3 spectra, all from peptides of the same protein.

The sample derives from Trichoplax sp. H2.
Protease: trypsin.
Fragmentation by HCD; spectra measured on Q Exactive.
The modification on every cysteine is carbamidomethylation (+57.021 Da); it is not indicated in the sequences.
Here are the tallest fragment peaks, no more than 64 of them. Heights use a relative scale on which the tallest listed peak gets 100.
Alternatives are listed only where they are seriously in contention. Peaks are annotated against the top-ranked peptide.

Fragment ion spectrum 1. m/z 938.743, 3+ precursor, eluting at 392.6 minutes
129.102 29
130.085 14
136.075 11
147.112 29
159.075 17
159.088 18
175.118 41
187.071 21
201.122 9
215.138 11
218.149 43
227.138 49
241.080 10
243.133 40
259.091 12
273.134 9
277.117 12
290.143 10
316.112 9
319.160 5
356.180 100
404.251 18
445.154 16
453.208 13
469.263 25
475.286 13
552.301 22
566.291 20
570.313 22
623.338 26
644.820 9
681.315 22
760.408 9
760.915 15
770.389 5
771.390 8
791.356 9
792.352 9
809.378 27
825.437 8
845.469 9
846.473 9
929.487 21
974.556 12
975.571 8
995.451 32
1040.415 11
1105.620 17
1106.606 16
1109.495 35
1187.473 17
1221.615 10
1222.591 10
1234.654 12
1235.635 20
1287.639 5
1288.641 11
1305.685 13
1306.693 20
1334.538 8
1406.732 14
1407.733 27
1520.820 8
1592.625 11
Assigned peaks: y1 at 175.118, y2 at 290.143, y3 at 453.208, y4 at 566.291, y5 at 681.315, y6 at 809.378, y7 at 995.451, y8 at 1109.495, y9 at 1222.591, b2 at 187.071, b3 at 316.112, b4 at 445.154, b9 at 1040.415, b10 at 1187.473, b11 at 1334.538, b13 at 1592.625, y6-H2O at 791.356, y6-NH3 at 792.352, a2 at 159.075, imm. Y at 136.075, imm. W at 159.088
Call: DAEEVTEHEFFEEINWQDLYDR
Confidence: 99%
Runners-up: none

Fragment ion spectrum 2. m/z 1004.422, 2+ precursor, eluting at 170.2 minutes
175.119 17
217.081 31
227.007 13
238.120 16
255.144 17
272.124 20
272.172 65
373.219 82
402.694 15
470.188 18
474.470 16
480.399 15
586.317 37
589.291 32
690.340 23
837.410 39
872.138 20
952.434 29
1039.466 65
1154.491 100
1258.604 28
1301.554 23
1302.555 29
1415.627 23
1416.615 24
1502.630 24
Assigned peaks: y1 at 175.119, y2 at 272.172, y3 at 373.219, y5 at 589.291, y6 at 690.340, y7 at 837.410, y8 at 952.434, y9 at 1039.466, y10 at 1154.491, y11 at 1301.554, y13 at 1502.630, y2-NH3 at 255.144, b3-H2O at 272.124, TD internal at 217.081, y11 13C at 1302.555
Call: STTDTSNFDSDFTSETPR
Confidence: 99%
Runners-up: none

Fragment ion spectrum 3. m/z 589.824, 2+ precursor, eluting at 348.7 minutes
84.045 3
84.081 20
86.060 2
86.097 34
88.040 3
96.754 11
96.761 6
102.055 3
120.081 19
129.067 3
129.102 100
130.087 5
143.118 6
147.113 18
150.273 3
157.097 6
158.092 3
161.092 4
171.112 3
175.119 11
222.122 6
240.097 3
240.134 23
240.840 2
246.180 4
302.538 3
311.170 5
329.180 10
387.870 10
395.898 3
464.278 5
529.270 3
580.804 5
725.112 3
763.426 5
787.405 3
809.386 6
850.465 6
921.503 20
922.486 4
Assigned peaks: y1 at 147.113, y2 at 246.180, y4 at 464.278, y7 at 763.426, y8 at 850.465, y9 at 921.503, b3 at 329.180, y1-H2O at 129.102, y1-NH3 at 130.087, b2-H2O at 240.134, b3-H2O at 311.170, a1 at 102.055, AV-CO internal at 143.118, AV internal at 171.112, imm. E-H2O at 84.045, imm. K-NH3 at 84.081, imm. L/I at 86.097, imm. F at 120.081
Call: EKASGEIFAVK
Confidence: 99%
Runners-up: none

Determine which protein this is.
non-specific serine/threonine protein kinase (TRIADDRAFT_51134, B3SCA2, Trichoplax adhaerens).

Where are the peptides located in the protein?
EKASGEIFAVK (176-186), DAEEVTEHEFFEEINWQDLYDR (404-425), STTDTSNFDSDFTSETPR (437-454).

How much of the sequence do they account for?
Coverage 10% (51/489 residues).